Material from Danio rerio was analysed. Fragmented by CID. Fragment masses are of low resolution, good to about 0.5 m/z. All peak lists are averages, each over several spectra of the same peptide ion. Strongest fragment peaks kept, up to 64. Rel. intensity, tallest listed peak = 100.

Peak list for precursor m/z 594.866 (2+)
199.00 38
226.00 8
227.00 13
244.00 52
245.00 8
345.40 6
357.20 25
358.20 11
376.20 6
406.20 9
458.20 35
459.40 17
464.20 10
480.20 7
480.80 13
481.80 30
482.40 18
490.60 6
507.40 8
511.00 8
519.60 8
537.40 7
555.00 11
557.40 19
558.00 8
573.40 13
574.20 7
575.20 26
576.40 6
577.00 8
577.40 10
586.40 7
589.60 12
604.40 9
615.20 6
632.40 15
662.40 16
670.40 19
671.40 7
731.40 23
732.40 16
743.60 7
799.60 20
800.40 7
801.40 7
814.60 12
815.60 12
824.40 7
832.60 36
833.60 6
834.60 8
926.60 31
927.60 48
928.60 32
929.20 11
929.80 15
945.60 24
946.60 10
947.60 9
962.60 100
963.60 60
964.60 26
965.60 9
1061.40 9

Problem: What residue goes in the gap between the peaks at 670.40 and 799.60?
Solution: The two peaks differ by 129.20; this matches glutamate (E), residue mass 129.04.

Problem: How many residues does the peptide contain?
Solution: A total of 10 residues.

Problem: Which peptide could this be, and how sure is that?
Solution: LLYELVTIPK (99%)

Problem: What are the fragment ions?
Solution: {"y8": 962.60, "y8 isotope": 963.60, "y2": 244.00, "b8-H2O": 927.60, "b7": 832.60, "y4": 458.20, "b8-H2O isotope": 928.60, "y8(2+)": 481.80, "y3": 357.20, "b8": 945.60, "b6": 731.40, "y7": 799.60, "y6": 670.40, "y5": 557.40, "b5": 632.40, "b8 isotope": 946.60, "a5": 604.40, "y7 isotope": 800.40, "y6 isotope": 671.40, "b7 isotope": 833.60}

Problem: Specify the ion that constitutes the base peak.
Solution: What appears at m/z 962.60 is y8, namely the last 8 residues (YELVTIPK), charge 1+.